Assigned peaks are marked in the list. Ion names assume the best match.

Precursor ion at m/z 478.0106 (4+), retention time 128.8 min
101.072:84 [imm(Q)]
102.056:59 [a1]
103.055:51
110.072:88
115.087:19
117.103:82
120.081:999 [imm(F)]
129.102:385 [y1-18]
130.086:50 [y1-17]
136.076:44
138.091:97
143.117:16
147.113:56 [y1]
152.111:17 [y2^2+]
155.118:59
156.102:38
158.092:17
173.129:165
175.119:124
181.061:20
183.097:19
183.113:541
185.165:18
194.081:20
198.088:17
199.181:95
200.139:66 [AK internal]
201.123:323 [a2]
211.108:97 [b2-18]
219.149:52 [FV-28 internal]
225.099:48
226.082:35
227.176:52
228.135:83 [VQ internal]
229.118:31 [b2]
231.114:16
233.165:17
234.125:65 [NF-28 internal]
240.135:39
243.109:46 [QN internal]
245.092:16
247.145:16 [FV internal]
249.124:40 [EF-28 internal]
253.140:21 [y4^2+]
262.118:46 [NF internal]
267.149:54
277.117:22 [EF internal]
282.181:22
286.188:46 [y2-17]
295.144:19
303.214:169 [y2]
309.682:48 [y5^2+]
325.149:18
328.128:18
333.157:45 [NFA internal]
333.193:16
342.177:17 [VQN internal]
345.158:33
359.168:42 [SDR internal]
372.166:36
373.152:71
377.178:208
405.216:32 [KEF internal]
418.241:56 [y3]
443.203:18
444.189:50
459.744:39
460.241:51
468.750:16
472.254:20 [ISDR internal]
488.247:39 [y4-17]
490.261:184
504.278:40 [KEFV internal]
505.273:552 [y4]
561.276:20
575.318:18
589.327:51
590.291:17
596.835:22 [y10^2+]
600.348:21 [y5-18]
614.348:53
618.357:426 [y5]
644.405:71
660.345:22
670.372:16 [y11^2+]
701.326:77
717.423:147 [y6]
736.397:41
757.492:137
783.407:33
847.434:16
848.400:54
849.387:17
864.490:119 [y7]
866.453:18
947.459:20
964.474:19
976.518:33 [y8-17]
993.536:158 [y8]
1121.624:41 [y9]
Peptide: EVVQNFAKEFVISDRK (prob. 0.99)
Mods: none | Theoretical neutral mass: 1908.0105 Da | Error: +1.5 ppm | Matched intensity: 59% | Cleavages seen: 12 of 15 | Organism: Homo sapiens | Neutral mass: 1908.013 Da | Order not shown by the fragments: E1-V2, V3-N5

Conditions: Organism of origin: Homo sapiens. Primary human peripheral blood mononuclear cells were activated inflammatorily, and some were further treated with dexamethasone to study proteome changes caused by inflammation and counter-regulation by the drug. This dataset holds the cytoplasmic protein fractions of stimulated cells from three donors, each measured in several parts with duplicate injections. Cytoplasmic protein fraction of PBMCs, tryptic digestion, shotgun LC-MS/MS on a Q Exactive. Sample details: material: peripheral blood mononuclear cells; treatment: inflammatory stimulation; extract: cytoplasmic protein fraction; method: Q Exactive, shotgun LC-MS/MS. Peptides were generated by digestion with trypsin. Fragmentation was done with HCD.